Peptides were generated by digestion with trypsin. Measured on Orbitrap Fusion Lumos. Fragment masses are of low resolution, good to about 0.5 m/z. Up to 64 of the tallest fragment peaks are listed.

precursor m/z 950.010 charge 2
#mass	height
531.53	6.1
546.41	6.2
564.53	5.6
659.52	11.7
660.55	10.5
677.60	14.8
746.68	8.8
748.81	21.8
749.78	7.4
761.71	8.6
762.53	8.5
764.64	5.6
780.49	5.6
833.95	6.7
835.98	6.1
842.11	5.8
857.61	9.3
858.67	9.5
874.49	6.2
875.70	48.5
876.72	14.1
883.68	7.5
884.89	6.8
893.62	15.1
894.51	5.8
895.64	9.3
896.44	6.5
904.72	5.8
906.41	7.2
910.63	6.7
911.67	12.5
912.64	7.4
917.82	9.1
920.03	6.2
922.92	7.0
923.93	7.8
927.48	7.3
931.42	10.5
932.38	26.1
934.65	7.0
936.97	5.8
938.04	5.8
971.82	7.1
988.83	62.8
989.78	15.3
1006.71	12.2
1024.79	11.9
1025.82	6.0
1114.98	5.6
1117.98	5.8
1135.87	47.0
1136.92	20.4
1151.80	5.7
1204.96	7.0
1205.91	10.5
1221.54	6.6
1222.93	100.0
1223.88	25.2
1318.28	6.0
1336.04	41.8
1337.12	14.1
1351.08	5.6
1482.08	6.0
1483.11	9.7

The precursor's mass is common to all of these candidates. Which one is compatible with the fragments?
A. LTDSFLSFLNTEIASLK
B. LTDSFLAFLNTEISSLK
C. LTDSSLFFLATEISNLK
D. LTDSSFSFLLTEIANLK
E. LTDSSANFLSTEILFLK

Option A.

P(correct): 0.99
Peak annotations: {"531.53": "y5", "546.41": "b5-H2O", "564.53": "b5", "659.52": "b6-H2O", "677.60": "b6", "746.68": "b7-H2O", "761.71": "y7", "764.64": "b7", "857.61": "y8-H2O", "858.67": "y8-NH3", "875.70": "y8", "876.72": "y8 M+1", "883.68": "a8", "893.62": "b8-H2O", "894.51": "b8-H2O M+1", "911.67": "b8", "912.64": "b8 M+1", "971.82": "y9-NH3", "988.83": "y9", "989.78": "y9 M+1", "1006.71": "b9-H2O", "1024.79": "b9", "1025.82": "b9 M+1", "1117.98": "y10-H2O", "1135.87": "y10", "1136.92": "y10 M+1", "1204.96": "y11-H2O", "1205.91": "y11-NH3", "1222.93": "y11", "1223.88": "y11 M+1", "1336.04": "y12", "1337.12": "y12 M+1", "1482.08": "b13", "1483.11": "y13"}